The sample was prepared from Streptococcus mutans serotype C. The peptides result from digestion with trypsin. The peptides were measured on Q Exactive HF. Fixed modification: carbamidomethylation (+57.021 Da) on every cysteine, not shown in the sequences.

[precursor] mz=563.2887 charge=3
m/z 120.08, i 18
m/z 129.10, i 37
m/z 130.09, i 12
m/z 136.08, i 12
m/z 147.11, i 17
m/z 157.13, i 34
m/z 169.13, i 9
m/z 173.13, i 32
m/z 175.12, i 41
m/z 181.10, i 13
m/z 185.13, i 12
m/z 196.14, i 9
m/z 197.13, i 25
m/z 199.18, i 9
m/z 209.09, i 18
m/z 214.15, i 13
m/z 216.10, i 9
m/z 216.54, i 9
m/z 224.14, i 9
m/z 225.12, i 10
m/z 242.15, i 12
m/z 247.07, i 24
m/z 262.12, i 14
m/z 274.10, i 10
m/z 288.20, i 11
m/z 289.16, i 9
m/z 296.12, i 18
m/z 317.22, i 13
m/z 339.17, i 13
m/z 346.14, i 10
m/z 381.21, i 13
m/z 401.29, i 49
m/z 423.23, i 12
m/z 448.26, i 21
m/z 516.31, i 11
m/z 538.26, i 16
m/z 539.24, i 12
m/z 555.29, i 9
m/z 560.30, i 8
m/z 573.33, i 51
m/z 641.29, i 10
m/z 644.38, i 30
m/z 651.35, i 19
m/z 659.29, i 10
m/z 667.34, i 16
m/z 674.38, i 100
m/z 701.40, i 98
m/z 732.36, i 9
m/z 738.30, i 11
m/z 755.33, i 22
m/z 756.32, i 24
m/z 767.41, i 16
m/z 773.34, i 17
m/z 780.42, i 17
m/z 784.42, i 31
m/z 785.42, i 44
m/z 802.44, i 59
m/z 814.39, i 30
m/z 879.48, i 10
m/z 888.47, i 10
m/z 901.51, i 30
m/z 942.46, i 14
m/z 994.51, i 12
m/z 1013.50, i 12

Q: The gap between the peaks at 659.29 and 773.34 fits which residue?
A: With a residue mass of 114.04, asparagine (N) matches the gap of 114.05.

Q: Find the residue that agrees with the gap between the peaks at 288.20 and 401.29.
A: The gap amounts to 113.09; the matching residue is leucine or isoleucine (L/I) at residue mass 113.08.

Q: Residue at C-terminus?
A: Arginine, i.e. R.

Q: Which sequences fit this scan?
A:
- QLNTSDNIQTGDLLR [0.90]

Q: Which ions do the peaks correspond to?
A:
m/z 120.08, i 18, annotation n/a
m/z 129.10, i 37, annotation n/a
m/z 130.09, i 12, annotation n/a
m/z 136.08, i 12, annotation n/a
m/z 147.11, i 17, annotation n/a
m/z 157.13, i 34, annotation n/a
m/z 169.13, i 9, annotation n/a
m/z 173.13, i 32, annotation n/a
m/z 175.12, i 41, annotation y1
m/z 181.10, i 13, annotation n/a
m/z 185.13, i 12, annotation n/a
m/z 196.14, i 9, annotation n/a
m/z 197.13, i 25, annotation n/a
m/z 199.18, i 9, annotation n/a
m/z 209.09, i 18, annotation n/a
m/z 214.15, i 13, annotation a2
m/z 216.10, i 9, annotation NT internal
m/z 216.54, i 9, annotation n/a
m/z 224.14, i 9, annotation b2-H2O
m/z 225.12, i 10, annotation b2-NH3
m/z 242.15, i 12, annotation b2
m/z 247.07, i 24, annotation n/a
m/z 262.12, i 14, annotation n/a
m/z 274.10, i 10, annotation TGD internal
m/z 288.20, i 11, annotation y2
m/z 289.16, i 9, annotation n/a
m/z 296.12, i 18, annotation n/a
m/z 317.22, i 13, annotation n/a
m/z 339.17, i 13, annotation b3-NH3
m/z 346.14, i 10, annotation n/a
m/z 381.21, i 13, annotation n/a
m/z 401.29, i 49, annotation y3
m/z 423.23, i 12, annotation n/a
m/z 448.26, i 21, annotation n/a
m/z 516.31, i 11, annotation y4
m/z 538.26, i 16, annotation n/a
m/z 539.24, i 12, annotation n/a
m/z 555.29, i 9, annotation n/a
m/z 560.30, i 8, annotation n/a
m/z 573.33, i 51, annotation y5
m/z 641.29, i 10, annotation b6-H2O
m/z 644.38, i 30, annotation n/a
m/z 651.35, i 19, annotation n/a
m/z 659.29, i 10, annotation b6
m/z 667.34, i 16, annotation n/a
m/z 674.38, i 100, annotation y6
m/z 701.40, i 98, annotation n/a
m/z 732.36, i 9, annotation n/a
m/z 738.30, i 11, annotation n/a
m/z 755.33, i 22, annotation b7-H2O
m/z 756.32, i 24, annotation b7-NH3
m/z 767.41, i 16, annotation n/a
m/z 773.34, i 17, annotation b7
m/z 780.42, i 17, annotation n/a
m/z 784.42, i 31, annotation y7-H2O
m/z 785.42, i 44, annotation y7-NH3
m/z 802.44, i 59, annotation y7
m/z 814.39, i 30, annotation n/a
m/z 879.48, i 10, annotation n/a
m/z 888.47, i 10, annotation n/a
m/z 901.51, i 30, annotation n/a
m/z 942.46, i 14, annotation n/a
m/z 994.51, i 12, annotation n/a
m/z 1013.50, i 12, annotation n/a

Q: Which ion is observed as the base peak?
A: m/z 674.38 is assigned as y6, that is, the last 6 residues (TGDLLR), charge 1+.

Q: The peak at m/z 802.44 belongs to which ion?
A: The signal at m/z 802.44 corresponds to y7, namely the last 7 residues (QTGDLLR), charge 1+.

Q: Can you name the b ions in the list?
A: b2, b6 and b7.